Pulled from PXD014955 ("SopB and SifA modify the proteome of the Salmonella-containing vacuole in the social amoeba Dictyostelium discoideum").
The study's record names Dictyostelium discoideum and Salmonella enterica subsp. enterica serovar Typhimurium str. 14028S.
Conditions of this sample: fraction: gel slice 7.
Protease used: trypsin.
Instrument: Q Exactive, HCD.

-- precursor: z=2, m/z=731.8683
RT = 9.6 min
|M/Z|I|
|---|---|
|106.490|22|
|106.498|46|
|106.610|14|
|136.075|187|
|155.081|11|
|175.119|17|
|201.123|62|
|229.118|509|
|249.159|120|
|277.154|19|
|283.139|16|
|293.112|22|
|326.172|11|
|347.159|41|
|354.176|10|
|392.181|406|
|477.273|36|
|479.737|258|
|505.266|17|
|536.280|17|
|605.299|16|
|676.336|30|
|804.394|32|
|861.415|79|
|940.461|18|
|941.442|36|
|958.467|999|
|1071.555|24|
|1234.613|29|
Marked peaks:
- 136.075: immonium Y
- 155.081: internal-PG
- 175.119: y1
- 201.123: a2
- 229.118: b2
- 249.159: internal-YI-CO
- 277.154: internal-YI
- 283.139: internal-PGGA
- 293.112: internal-EY
- 354.176: internal-PGGAA
- 392.181: b3
- 477.273: a4
- 479.737: y10²⁺
- 505.266: b4
- 536.280: y11²⁺
- 605.299: y5
- 676.336: y6
- 804.394: y8
- 861.415: y9
- 940.461: y10-H2O
- 941.442: y10-NH3
- 958.467: y10
- 1071.555: y11
- 1234.613: y12
Match: VEYIPGGAAQNTSR - almost certain, 99%
Mods: none; Monoisotopic mass: 1461.7212 Da; Explained intensity: 96%; Cleavages seen: 8 of 13; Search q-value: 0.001; Protein: Adenosine kinase (adk, Q54MB5); Position in protein: 54-67